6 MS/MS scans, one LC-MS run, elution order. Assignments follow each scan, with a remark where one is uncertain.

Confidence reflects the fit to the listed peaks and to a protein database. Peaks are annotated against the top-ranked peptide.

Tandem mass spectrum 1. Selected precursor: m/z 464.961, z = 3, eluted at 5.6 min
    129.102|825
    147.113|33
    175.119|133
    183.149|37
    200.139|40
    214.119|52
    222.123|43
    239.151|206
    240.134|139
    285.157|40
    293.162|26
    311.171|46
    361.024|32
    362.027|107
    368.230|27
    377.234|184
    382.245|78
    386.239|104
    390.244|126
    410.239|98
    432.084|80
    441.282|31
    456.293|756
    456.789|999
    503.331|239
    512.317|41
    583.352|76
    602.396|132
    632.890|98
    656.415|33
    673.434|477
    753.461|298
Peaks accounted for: y_1-H2O (129.102), y_1 (147.113), y_2-H2O (200.139), y_4-H2O (368.230), y_8 2+ (377.234), y_4 (386.239), b_5 (441.282), b_6 (512.317), y_13 2+ (583.352), y_14 2+ (632.890), y_8 (753.461)
Sequences that fit:
  KVAAAAKPAAKPAAK (0.99)
Mods: none
Explained intensity: 31%
Taxon: Nasonia vitripennis

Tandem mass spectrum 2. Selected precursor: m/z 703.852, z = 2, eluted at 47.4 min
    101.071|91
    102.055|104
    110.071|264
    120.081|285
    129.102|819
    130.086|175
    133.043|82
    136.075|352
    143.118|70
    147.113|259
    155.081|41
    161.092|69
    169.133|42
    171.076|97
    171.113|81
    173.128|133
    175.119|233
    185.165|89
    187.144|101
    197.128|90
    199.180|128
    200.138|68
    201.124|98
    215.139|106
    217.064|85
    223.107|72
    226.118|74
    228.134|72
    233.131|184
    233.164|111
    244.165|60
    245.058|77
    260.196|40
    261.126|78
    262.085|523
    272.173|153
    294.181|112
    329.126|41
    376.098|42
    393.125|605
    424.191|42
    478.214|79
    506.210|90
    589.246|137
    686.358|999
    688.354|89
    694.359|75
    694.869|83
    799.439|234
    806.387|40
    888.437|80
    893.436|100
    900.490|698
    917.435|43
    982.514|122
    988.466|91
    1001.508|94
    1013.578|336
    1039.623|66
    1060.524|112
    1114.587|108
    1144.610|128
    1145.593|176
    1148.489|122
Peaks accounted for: imm Q (101.071), y_1 (175.119), b_2-NH3 (245.058), b_2 (262.085), b_3-CH4SO (329.126), b_3-NH3 (376.098), b_3 (393.125), a_4 (478.214), b_4 (506.210), b_5-H2O (589.246), y_6 (686.358), y_7 (799.439), y_8 (900.490), y_9 (1013.578), y_10 (1144.610)
Sequences that fit:
  M(ox)NMITIPQQASR selected as M+1 (0.99)
Mods: oxidation on M1
Explained intensity: 42%

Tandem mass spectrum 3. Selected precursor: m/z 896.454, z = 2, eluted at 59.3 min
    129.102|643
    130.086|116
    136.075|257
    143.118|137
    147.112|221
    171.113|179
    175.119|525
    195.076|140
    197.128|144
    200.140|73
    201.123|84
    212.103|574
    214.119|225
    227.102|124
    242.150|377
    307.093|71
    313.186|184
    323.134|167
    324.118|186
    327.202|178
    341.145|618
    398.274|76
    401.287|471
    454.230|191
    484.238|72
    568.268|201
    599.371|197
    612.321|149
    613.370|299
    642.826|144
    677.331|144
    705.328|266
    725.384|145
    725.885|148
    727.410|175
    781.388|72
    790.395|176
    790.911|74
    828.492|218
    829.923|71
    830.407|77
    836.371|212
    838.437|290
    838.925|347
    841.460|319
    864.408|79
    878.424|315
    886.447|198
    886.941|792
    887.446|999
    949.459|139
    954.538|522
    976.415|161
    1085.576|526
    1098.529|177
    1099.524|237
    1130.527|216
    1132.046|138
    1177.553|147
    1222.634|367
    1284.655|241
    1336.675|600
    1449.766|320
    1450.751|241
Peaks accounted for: y_1 (175.119), b_2-NH3 (195.076), b_2 (212.103), int PE (227.102), b_3-H2O (323.134), b_3-NH3 (324.118), b_3 (341.145), y_3 (401.287), b_4 (454.230), b_5 (568.268), y_5 (613.370), a_6 (677.331), b_6 (705.328), y_12 2+ (725.384), y_12 2+ isotope (725.885), y_6 (727.410), y_13-NH3 2+ (781.388), y_14-NH3 2+ (829.923), b_7 (836.371), y_14 2+ (838.437), y_7 (841.460), precursor-H2O 2+ (886.447), precursor-NH3 2+ (886.941), precursor-NH3 2+ isotope (887.446), b_8 (949.459), y_8 (954.538), y_9 (1085.576), b_10 (1177.553), y_10 (1222.634), y_11 (1336.675), y_12 (1449.766)
Sequences that fit:
  NPEINHMLNNPDLLR selected as M+2 (0.99)
Mods: none
Explained intensity: 62%
Taxon: Nasonia vitripennis

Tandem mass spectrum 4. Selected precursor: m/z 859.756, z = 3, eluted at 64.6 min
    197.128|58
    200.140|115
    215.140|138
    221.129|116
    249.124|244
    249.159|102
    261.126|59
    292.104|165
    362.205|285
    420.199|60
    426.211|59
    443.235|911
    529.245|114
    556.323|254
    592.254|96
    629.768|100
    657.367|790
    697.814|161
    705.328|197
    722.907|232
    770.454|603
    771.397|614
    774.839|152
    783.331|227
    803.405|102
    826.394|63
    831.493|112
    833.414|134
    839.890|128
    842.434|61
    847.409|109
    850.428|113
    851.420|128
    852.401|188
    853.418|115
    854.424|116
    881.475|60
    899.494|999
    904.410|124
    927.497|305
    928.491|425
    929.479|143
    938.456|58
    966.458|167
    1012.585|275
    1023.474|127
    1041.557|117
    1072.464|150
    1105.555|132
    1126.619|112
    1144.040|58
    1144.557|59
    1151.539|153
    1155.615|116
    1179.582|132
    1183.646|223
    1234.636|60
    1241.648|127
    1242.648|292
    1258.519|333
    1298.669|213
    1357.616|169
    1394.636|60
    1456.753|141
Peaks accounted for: int IT-H2O (197.128), int IT (215.140), b_3 (292.104), b_4 (420.199), y_4-NH3 (426.211), y_4 (443.235), y_5 (556.323), b_6 (592.254), y_6 (657.367), b_13 2+ (697.814), b_7 (705.328), y_7 (770.454), b_15-NH3 2+ (774.839), b_15 2+ (783.331), b_16 2+ (839.890), b_8 (852.401), y_16-H2O 2+ (854.424), y_8-H2O (881.475), y_8 (899.494), b_17 2+ (904.410), a_9 (938.456), b_9 (966.458), y_9 (1012.585), b_10 (1023.474), y_10 (1126.619), b_11 (1151.539), y_11 (1183.646), y_12 (1298.669), b_13 (1394.636)
Sequences that fit:
  GN(-nh3)HKGDLFNGQQDGNIEITLPNGR (0.70)
  something else (0.30)

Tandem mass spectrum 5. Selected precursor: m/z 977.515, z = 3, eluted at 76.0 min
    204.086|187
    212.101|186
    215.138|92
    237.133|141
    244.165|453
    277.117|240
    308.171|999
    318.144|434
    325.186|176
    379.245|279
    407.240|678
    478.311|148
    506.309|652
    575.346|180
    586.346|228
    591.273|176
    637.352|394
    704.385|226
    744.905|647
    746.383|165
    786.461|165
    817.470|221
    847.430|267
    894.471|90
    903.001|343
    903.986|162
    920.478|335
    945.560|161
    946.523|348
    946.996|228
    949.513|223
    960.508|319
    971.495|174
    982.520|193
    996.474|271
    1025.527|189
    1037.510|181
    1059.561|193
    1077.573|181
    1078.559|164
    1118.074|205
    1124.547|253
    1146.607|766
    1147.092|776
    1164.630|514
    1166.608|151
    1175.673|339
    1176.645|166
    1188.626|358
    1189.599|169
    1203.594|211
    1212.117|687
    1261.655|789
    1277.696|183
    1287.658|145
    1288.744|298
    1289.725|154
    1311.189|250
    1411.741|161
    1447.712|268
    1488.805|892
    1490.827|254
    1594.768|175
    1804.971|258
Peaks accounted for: int LT (215.138), int HV (237.133), b_3 (308.171), a_4 (379.245), b_4 (407.240), a_5 (478.311), b_5 (506.309), y_5 (575.346), b_6 (637.352), y_6 (704.385), y_7 (817.470), y_15-NH3 2+ (894.471), y_15 2+ (903.001), y_8 (945.560), y_16 2+ (946.523), y_18 2+ (1025.527), b_11 (1037.510), y_20 2+ (1118.074), b_12 (1124.547), y_21 2+ (1146.607), y_10 (1175.673), b_13-H2O (1203.594), y_22 2+ (1212.117), y_23 2+ (1261.655), y_11 (1288.744), y_24 2+ (1311.189), y_15 (1804.971)
Sequences that fit:
  LGHVVMGGQSASPYQQLTEKIETLSVR selected as M+2 (0.99)
Mods: none
Explained intensity: 48%
Taxon: Nasonia vitripennis

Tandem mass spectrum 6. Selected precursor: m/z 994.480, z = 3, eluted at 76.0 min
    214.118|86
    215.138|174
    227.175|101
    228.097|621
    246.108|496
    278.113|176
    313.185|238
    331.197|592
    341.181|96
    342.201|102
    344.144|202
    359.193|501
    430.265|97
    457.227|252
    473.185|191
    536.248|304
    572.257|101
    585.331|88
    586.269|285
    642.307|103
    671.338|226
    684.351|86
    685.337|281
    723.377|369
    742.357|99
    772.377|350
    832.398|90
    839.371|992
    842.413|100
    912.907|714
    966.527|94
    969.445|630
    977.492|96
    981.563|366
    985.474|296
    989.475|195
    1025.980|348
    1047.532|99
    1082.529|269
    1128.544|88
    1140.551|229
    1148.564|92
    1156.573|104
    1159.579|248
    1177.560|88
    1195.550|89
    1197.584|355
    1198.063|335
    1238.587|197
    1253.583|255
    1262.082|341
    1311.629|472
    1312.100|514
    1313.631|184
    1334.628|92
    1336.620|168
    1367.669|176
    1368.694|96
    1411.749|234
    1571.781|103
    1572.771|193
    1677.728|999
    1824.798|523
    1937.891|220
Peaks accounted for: int LI (227.175), b_3-H2O (228.097), b_3 (246.108), a_4 (331.197), b_4-H2O (341.181), int IVE (342.201), int VED (344.144), b_4 (359.193), int IVED (457.227), int EDDL (473.185), y_4 (536.248), y_6 (772.377), y_13 2+ (839.371), y_14 2+ (912.907), y_15 2+ (969.445), y_16 2+ (1025.980), y_8 (1047.532), y_17 2+ (1082.529), y_20 2+ (1262.082), y_21 2+ (1311.629), y_10 (1336.620), y_13 (1677.728), y_14 (1824.798), y_15 (1937.891)
Sequences that fit:
  STGIVEDDLIIFPEDC(cam)EFKHVTQC(cam)K selected as M+1 (0.99)
Mods: carbamidomethylation on C16 and carbamidomethylation on C24
Explained intensity: 57%

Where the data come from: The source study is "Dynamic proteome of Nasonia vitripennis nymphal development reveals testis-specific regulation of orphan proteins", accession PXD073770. Sample from Nasonia vitripennis. Proteins were subjected to digestion with trypsin. MS used: Q Exactive HF.